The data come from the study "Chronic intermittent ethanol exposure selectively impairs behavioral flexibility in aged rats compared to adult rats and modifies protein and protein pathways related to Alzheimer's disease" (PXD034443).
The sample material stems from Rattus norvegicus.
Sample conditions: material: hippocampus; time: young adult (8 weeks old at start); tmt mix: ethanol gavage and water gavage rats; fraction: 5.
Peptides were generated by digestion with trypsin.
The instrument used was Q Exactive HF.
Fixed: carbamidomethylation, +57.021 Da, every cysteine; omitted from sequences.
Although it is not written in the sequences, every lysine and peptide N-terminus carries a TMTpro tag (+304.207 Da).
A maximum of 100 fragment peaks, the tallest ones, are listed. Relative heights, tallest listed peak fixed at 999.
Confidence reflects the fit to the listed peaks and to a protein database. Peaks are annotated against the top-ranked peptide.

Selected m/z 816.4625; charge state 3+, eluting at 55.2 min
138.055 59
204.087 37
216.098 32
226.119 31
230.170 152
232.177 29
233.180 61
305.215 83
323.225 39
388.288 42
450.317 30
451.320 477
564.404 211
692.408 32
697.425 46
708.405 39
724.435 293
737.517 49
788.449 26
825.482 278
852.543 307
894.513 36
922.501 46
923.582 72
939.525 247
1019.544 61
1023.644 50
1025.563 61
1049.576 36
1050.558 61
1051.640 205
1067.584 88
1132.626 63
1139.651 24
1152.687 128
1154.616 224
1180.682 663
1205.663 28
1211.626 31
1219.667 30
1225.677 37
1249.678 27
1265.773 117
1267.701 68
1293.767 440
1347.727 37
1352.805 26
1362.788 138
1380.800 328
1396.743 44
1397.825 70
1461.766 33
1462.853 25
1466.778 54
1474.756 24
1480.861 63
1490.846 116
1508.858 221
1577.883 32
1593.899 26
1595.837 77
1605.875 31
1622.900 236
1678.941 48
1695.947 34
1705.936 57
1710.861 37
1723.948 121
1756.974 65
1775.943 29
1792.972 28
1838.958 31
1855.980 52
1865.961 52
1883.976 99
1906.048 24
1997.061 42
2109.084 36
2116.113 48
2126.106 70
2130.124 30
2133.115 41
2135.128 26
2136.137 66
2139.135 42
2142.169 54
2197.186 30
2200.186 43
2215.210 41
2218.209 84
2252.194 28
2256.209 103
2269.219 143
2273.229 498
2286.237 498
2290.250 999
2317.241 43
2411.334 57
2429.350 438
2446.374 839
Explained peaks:
451.320  y1 +K
564.404  y2 +I
724.435  y3 +C
825.482  y4 +T
939.525  y5 +N
1067.584  y6 +Q
1154.616  y7 +S
1267.701  y8 +L
1396.743  y9 +E
1595.837  y11 +AQ
1710.861  y12 +D
737.517  b1 +K
852.543  b2 +D
923.582  b3 +A
1051.640  b4 +Q
1180.682  b5 +E
1293.767  b6 +L
1380.800  b7 +S
1508.858  b8 +Q
1622.900  b9 +N
1723.948  b10 +T
1883.976  b11 +C
1997.061  b12 +I
922.501  y5-17
1049.576  y6-18
1050.558  y6-17
1362.788  b7-18
1490.846  b8-18
1605.875  b9-17
1705.936  b10-18
1865.961  b11-18
1023.644  a4
1152.687  a5
1265.773  a6
1352.805  a7
1480.861  a8
1695.947  a10
1855.980  a11
216.098  SQ internal
305.215  whole tag
Candidate: KDAQELSQNTCIK
ID confidence: firm, 99%
Molecular formula: C86[13C]21H182N22[15N]6O33S
Matched intensity: 51%
Backbone bonds with an ion: 12 of 12
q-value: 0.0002
Stretches of unproven order: none